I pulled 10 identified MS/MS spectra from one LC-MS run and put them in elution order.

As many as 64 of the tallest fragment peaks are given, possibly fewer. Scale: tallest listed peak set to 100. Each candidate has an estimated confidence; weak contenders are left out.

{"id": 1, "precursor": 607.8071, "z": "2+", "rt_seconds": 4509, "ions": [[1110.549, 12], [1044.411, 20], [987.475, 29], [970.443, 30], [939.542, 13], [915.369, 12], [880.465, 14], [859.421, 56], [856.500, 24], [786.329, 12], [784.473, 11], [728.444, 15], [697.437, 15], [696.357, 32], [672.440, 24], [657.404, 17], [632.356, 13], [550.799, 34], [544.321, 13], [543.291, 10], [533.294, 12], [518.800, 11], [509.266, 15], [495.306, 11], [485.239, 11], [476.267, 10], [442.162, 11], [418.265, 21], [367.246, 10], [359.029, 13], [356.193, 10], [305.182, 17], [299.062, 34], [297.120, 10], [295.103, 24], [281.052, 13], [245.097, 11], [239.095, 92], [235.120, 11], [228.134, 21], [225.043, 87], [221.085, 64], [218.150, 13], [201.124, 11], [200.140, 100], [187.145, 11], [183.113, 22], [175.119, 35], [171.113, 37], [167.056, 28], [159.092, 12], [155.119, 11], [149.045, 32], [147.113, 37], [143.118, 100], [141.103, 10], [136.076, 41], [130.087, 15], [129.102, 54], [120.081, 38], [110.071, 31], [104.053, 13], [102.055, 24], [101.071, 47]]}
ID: NLQYYEVSAK, probability 0.99
Marked peaks:
Imm-Q	101.071
Imm-E	102.055
y1-H2O	129.102
y1-NH3	130.087
Imm-Y	136.076
y1	147.113
a2	200.140
y2-NH3	201.124
y2	218.150
b2	228.134
y3	305.182
b3	356.193
y8-H2O++	485.239
y5	533.294
y6	696.357
y7	859.421
y8	987.475

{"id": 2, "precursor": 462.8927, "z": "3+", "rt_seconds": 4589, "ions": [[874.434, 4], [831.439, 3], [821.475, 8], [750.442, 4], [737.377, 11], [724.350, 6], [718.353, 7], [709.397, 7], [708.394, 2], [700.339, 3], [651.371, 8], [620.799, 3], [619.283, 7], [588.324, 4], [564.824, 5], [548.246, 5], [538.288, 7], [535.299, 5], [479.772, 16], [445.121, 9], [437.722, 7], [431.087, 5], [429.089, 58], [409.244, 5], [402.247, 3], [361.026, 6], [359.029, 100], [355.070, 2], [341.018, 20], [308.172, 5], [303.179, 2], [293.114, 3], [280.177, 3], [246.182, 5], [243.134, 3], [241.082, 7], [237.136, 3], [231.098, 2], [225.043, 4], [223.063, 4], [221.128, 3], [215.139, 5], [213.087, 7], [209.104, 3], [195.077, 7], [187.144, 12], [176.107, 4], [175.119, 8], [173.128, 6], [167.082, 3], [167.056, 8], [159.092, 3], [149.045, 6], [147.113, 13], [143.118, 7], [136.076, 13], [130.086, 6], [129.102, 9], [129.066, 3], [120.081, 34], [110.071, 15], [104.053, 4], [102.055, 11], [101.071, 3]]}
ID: FTTYHGNFMLR, probability 0.90
Marked peaks:
Imm-M	104.053
Imm-H	110.071
Imm-F	120.081
Imm-Y	136.076
y1	175.119
a2	221.128
y7++	437.722
y6	737.377
y7	874.434

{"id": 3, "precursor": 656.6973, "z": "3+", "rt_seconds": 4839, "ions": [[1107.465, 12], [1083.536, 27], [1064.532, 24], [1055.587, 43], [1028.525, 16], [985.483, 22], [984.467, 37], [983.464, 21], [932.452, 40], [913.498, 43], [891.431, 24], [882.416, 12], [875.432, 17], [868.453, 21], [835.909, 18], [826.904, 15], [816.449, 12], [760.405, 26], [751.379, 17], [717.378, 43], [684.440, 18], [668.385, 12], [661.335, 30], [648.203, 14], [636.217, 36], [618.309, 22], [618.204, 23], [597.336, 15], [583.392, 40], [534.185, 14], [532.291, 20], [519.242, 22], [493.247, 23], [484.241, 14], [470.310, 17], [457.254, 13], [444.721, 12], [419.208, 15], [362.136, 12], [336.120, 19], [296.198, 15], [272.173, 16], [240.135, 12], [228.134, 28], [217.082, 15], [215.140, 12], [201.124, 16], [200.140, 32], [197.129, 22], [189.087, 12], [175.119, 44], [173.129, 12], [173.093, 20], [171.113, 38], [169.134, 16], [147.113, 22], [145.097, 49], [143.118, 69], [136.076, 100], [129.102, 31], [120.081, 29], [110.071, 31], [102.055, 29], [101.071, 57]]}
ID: RITVITQGADPVVVAEDGK, probability 0.99
Marked peaks:
Imm-Q	101.071
Imm-E	102.055
y1-H2O	129.102
y1	147.113
y9++	457.254
b4	470.310
y5	519.242
b5	583.392
y6	618.309
b6	684.440
y7	717.378
y8	816.449
y9	913.498
y10	1028.525
b10	1055.587

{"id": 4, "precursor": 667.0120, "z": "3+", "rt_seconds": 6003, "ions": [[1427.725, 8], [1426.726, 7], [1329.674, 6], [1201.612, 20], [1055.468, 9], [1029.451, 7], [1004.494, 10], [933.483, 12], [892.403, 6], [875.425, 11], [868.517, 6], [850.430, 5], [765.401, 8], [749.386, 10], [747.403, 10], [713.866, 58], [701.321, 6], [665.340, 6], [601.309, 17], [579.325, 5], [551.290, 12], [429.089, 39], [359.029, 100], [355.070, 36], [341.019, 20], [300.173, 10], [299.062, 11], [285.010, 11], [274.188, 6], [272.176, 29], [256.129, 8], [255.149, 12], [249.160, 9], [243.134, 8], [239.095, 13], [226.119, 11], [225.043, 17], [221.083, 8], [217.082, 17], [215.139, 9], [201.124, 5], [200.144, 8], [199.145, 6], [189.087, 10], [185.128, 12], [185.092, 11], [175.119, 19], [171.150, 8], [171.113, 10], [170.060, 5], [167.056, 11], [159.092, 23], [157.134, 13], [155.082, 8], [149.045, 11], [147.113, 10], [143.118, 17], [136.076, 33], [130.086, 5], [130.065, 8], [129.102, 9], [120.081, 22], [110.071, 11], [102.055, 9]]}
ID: WLTTAPGAPTTHWYQLR, probability 0.95
Marked peaks:
Imm-H	110.071
Imm-Y	136.076
Imm-W	159.092
y1	175.119
int(APG)	226.119
a2	272.176
b2	300.173
y4	579.325
y9++	601.309
y11++	665.340
y12++	713.866
y13++	749.386
y5	765.401
y15++	850.430
y9	1201.612
y11	1329.674
y12	1426.726
y12 isotope	1427.725

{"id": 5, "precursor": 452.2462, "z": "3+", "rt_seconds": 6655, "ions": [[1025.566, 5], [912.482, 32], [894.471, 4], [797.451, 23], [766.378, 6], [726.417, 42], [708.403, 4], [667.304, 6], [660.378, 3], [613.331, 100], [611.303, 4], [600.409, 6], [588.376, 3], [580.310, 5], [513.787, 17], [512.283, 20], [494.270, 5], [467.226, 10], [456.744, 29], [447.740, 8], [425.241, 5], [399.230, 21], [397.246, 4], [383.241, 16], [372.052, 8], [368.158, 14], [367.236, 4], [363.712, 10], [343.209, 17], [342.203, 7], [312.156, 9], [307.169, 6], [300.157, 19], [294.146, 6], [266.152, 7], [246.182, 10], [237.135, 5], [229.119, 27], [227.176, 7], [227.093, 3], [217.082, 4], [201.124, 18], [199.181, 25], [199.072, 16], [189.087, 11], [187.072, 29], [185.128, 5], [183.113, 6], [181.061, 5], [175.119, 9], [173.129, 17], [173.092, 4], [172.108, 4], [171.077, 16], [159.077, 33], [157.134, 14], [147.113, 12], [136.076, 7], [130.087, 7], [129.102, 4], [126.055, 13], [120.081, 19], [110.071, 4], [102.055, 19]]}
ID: ESLLDALTEHVK, probability 0.99
Marked peaks:
a1	102.055
Imm-H	110.071
y1-H2O	129.102
y1-NH3	130.087
y1	147.113
int(AL-CO)	157.134
int(DA-CO)	159.077
int(SL-CO)	173.129
int(SL-H2O)	183.113
int(AL)	185.128
int(DA)	187.072
a2	189.087
b2-H2O	199.072
int(LL-CO)	199.181
int(SL)	201.124
b2	217.082
int(LL)	227.176
int(LD)	229.119
int(HV)	237.135
y2	246.182
int(LDA)	300.157
y5++	307.169
b3-H2O	312.156
int(LLD)	342.203
y6++	363.712
int(TEH)	368.158
y3	383.241
y7++	399.230
b4-H2O	425.241
y8-H2O++	447.740
y8++	456.744
int(TEHV)	467.226
y4-H2O	494.270
y4	512.283
b6-H2O	611.303
y5	613.331
y6-H2O	708.403
y6	726.417
y7	797.451
y8-H2O	894.471
y8	912.482
y9	1025.566

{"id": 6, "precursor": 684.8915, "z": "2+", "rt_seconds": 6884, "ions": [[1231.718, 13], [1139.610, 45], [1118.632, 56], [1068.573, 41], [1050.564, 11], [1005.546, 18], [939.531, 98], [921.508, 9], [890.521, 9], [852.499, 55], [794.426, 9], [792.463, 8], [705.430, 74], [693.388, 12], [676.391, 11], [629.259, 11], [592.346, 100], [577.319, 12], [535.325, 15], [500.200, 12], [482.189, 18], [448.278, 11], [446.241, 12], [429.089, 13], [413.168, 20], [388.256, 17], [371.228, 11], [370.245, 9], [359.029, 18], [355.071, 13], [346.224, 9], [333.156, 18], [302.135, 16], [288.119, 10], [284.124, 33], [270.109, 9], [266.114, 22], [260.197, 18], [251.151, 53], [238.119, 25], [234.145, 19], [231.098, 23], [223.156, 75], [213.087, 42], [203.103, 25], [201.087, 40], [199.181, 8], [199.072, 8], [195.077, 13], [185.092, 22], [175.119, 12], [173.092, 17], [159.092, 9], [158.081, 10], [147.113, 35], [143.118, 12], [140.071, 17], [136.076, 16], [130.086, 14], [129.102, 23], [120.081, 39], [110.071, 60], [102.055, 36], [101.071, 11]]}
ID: HILDTIVETLSK, probability 0.99
Marked peaks:
Imm-E	102.055
Imm-H	110.071
y1-H2O	129.102
y1-NH3	130.086
y1	147.113
a2	223.156
y2	234.145
b2	251.151
b3-H2O	346.224
y4	448.278
y5	577.319
y6	676.391
b6	693.388
b7	792.463
y8	890.521
b8	921.508
y9	1005.546
y10	1118.632
y11	1231.718

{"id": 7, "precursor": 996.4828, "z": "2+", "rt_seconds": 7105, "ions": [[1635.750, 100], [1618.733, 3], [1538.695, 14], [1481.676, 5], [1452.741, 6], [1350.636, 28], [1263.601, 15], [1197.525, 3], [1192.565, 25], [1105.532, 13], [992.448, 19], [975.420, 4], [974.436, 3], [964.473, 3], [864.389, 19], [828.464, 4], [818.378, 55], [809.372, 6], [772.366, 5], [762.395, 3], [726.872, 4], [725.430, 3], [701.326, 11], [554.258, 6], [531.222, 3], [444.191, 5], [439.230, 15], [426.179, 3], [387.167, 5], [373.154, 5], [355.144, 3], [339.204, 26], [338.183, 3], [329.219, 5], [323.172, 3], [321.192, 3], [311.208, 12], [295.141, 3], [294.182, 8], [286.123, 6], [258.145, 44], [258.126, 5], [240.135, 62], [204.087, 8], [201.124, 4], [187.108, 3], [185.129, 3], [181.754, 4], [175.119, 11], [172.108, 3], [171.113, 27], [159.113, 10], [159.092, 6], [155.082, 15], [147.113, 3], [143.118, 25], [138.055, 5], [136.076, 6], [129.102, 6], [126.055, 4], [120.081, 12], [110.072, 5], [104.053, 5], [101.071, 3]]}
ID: GISVPGMSASLQYFDTYR, probability 0.99
Marked peaks:
Imm-Q	101.071
Imm-M	104.053
Imm-F	120.081
Imm-Y	136.076
a2	143.118
int(PG)	155.082
int(SV-CO)	159.113
b2	171.113
y1	175.119
int(SV)	187.108
int(IS)	201.124
b3-H2O	240.135
b3	258.145
int(PGM)	286.123
y2	338.183
b4-H2O	339.204
int(PGMS)	373.154
y3	439.230
int(PGMSA)	444.191
int(PGMSAS)	531.222
y4	554.258
y5	701.326
y14-H2O++	809.372
y14++	818.378
y6	864.389
y7-H2O	974.436
y7-NH3	975.420
y7	992.448
y8	1105.532
y9	1192.565
y10	1263.601
y11	1350.636
y12	1481.676
y13	1538.695
y14-NH3	1618.733
y14	1635.750

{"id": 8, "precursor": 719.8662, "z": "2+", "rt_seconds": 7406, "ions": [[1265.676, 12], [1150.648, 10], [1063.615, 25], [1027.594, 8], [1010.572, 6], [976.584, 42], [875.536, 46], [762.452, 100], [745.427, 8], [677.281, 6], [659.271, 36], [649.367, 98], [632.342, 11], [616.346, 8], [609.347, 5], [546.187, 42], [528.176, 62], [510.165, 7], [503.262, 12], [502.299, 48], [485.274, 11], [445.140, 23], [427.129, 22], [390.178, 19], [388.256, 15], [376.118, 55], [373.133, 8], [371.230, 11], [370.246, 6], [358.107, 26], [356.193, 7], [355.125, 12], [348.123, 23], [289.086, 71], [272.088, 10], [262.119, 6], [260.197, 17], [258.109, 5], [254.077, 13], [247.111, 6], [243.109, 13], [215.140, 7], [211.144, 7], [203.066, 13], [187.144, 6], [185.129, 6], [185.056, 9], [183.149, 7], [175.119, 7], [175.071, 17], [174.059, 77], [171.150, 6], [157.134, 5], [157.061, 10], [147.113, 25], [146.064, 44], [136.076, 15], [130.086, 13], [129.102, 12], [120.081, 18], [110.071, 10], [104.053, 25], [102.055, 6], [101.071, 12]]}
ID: [Acetyl]-MDSSTLLFNQLK, probability 0.99
Marked peaks:
Imm-Q	101.071
Imm-M	104.053
Imm-F	120.081
y1-H2O	129.102
y1-NH3	130.086
a1	146.064
y1	147.113
int(SS-H2O)	157.061
b1	174.059
int(SS)	175.071
int(DS-H2O)	185.056
int(TL-CO)	187.144
int(DS)	203.066
int(TL)	215.140
int(NQ)	243.109
y2	260.197
int(FN)	262.119
b2	289.086
a3	348.123
int(NQL)	356.193
b3-H2O	358.107
y3-H2O	370.246
y3-NH3	371.230
b3	376.118
y3	388.256
int(FNQ)	390.178
b4-H2O	445.140
y4-NH3	485.274
y4	502.299
int(LFNQ)	503.262
b5-H2O	546.187
y5-NH3	632.342
y5	649.367
b6-H2O	659.271
b6	677.281
y6-NH3	745.427
y6	762.452
y7	875.536
y8	976.584
y9	1063.615
y10	1150.648
y11	1265.676

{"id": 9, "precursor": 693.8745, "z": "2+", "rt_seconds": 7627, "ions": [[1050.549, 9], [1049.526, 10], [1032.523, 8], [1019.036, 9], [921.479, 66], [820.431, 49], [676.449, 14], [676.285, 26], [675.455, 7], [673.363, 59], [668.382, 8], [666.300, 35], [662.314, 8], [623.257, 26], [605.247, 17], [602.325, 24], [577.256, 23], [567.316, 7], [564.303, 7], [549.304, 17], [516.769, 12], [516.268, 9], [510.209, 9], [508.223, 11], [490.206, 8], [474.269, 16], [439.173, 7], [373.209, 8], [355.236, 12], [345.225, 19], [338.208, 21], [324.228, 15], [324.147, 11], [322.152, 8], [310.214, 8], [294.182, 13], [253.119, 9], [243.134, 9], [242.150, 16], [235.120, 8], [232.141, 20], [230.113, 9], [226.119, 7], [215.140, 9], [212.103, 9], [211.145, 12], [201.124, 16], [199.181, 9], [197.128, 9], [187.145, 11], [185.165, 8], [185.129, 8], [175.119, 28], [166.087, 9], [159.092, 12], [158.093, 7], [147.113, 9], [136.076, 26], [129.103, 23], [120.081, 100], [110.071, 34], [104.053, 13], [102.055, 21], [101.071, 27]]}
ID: [Gln->pyro-Glu]-QLLQTFAQELGR, probability 0.99
Marked peaks:
Imm-Q	101.071
Imm-E	102.055
Imm-F	120.081
y1-NH3	158.093
y1	175.119
a2	197.128
int(QT-H2O)	212.103
int(EL-CO)	215.140
int(QT)	230.113
y2	232.141
int(LQ)	242.150
int(EL)	243.134
a3	310.214
b3	338.208
y3	345.225
int(LLQ)	355.236
y4	474.269
y9-H2O++	516.268
b5-H2O	549.304
b5	567.316
y5	602.325
y6	673.363
y7	820.431
y8	921.479

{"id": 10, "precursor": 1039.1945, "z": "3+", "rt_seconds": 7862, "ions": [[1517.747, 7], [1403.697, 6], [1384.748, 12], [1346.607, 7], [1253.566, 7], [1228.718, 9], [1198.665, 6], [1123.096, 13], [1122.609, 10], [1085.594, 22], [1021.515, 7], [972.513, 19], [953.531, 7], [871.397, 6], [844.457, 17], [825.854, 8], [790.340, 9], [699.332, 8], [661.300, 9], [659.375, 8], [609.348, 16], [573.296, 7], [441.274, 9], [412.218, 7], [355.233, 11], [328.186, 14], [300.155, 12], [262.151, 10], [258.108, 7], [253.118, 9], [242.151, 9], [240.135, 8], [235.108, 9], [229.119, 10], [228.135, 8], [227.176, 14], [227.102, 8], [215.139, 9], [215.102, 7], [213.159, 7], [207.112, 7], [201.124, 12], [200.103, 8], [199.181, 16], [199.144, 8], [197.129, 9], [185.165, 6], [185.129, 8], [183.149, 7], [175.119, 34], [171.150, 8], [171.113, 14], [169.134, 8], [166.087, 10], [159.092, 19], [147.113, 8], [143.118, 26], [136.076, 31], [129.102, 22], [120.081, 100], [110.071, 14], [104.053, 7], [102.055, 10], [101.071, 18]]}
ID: AQQEEIGDGANLTVSFAGELLQNAEELIR, probability 0.90
Marked peaks:
Imm-Q	101.071
Imm-E	102.055
Imm-F	120.081
y1	175.119
b2	200.103
int(AGE)	258.108
int(EIG)	300.155
int(LLQ)	355.233
y5	659.375
b6	699.332
y7	844.457
y8	972.513
y9	1085.594
y21++	1123.096
y12	1384.748

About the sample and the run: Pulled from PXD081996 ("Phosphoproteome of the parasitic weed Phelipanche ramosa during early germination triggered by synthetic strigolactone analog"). Sample conditions: organism: Phelipanche ramosa; material: seeds. Protein cleavage by trypsin. Instrument used: Orbitrap Exploris 240. Fragmentation used: HCD.